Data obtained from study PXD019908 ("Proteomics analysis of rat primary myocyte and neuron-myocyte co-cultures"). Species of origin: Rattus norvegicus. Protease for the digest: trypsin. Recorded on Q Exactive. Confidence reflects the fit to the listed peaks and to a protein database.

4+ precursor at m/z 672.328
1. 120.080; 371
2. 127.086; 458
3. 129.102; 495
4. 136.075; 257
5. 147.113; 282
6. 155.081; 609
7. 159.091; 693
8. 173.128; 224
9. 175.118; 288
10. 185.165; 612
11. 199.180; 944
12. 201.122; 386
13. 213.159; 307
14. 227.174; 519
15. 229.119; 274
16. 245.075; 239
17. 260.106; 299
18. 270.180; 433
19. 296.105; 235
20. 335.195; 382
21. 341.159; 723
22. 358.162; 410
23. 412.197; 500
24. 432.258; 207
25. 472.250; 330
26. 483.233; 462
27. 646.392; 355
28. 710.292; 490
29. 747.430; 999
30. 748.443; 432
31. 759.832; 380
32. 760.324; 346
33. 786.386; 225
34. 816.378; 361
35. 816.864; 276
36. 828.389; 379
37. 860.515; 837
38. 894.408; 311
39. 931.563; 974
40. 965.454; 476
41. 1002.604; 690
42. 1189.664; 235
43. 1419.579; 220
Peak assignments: {"129.102": "y(1)-H2O", "136.075": "imm(Y)", "147.113": "y(1)", "199.180": "a(2)", "227.174": "b(2)", "270.180": "int LGV", "335.195": "y(3)", "358.162": "int LED", "472.250": "y(4)", "483.233": "y(8)++", "710.292": "y(11)++", "759.832": "y(12)++", "786.386": "b(7)", "816.378": "y(13)++", "828.389": "y(7)", "894.408": "y(15)++", "965.454": "y(8)", "1419.579": "y(11)"}
Top candidate: ILEDLDSLGVLVC(cam)YMHNQNHSTK, almost certain
Modified residues: carbamidomethylation on C13; Theoretical neutral mass: 2685.2891 Da; Intensity explained: 39%; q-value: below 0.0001; Protein match: Acyl-CoA thioesterase 9 (Acot9, F7ETS0); Residues: 115-137; Taxon: Rattus norvegicus; Residues whose order the peaks leave open: E3-S7, G9-V10, C13-M15, N17-N19, S21-T22